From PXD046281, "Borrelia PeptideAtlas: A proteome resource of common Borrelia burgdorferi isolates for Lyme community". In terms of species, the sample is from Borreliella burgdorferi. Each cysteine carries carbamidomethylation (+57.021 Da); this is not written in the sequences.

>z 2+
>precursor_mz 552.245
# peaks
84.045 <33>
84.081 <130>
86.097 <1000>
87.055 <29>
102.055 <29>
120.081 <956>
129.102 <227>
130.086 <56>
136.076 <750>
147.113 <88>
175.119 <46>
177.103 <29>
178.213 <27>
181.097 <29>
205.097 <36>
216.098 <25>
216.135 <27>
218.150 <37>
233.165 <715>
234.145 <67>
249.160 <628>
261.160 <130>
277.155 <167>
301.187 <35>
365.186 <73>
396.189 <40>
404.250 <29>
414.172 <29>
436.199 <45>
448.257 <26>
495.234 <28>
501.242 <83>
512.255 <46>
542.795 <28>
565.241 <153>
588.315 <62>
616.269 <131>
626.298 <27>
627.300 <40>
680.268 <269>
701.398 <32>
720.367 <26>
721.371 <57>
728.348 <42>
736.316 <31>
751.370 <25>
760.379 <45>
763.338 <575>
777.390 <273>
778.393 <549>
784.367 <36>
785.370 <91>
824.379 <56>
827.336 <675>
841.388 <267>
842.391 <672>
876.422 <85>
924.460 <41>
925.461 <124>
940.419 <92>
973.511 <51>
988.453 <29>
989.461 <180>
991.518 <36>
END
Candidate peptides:
- YLFDEM(ox)NR 99%
Monoisotopic mass: 1102.4753 Da
Bond coverage: 6 of 7
Observed mass: 1102.475 Da
Residues whose order the peaks leave open: M6-N7
Peaks accounted for: 175.119 is y1, 436.199 is y3, 565.241 is y4, 680.268 is y5, 827.336 is y6, 414.172 is y6²⁺, 940.419 is y7, 277.155 is b2, 501.242 is y4-CH4SO, 616.269 is y5-CH4SO, 763.338 is y6-CH4SO, 876.422 is y7-CH4SO, 249.160 is a2, 233.165 is internal LF-CO, 261.160 is internal LF, 84.045 is imm. E-H2O, 86.097 is imm. L/I, 87.055 is imm. N, 102.055 is imm. E, 120.081 is imm. F, 136.076 is imm. Y